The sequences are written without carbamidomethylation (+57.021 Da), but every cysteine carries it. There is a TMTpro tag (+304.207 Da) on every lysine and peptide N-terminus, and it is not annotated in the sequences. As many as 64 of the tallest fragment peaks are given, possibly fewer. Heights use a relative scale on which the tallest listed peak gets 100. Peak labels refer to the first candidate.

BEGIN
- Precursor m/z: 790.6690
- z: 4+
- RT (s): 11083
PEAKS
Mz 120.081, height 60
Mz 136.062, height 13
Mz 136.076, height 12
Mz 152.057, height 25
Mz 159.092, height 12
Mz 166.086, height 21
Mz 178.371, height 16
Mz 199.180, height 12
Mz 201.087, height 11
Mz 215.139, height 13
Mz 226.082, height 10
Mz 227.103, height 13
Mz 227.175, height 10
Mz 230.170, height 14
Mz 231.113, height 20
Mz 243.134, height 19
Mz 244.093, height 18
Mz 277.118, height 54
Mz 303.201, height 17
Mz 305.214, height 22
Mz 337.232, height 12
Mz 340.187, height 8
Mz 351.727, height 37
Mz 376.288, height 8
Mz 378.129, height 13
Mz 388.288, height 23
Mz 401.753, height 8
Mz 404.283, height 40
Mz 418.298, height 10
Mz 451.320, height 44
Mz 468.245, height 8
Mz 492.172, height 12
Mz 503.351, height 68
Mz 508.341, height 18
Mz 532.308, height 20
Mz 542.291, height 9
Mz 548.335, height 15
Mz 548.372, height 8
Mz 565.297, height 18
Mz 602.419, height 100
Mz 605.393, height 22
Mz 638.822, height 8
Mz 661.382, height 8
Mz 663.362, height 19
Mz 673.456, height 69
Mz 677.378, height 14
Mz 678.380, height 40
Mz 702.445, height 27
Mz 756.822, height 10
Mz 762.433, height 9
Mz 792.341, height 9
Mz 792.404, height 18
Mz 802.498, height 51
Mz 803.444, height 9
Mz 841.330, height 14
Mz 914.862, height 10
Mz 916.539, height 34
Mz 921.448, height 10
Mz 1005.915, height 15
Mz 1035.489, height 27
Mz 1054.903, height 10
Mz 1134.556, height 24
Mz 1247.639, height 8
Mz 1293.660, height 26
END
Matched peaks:
- imm. F, 120.081
- y1, 166.086
- y2-H2O, 277.118
- tag ion, 305.214
- a1, 376.288
- internal-FDD, 378.129
- b1, 404.283
- internal-NFDD, 492.172
- b2, 503.351
- b3, 602.419
- internal-DKD, 663.362
- b4, 673.456
- internal-EDK, 677.378
- internal-DKDV, 762.433
- internal-EDKD, 792.404
- b5, 802.498
- b6, 916.539
- b9, 1293.660
Ranking:
1. VVVAENFDDIVNEEDKDVLIEF (90%)
Modified residues: only the fixed ones; Mass error: -1.6 ppm; Intensity explained: 47%; Bonds covered: 8 of 21

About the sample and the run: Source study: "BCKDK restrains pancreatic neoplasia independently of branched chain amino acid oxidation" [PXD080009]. The sample is from Mus musculus. Digestion protease: trypsin. Precursors were fragmented using HCD; instrument: Orbitrap Fusion Lumos.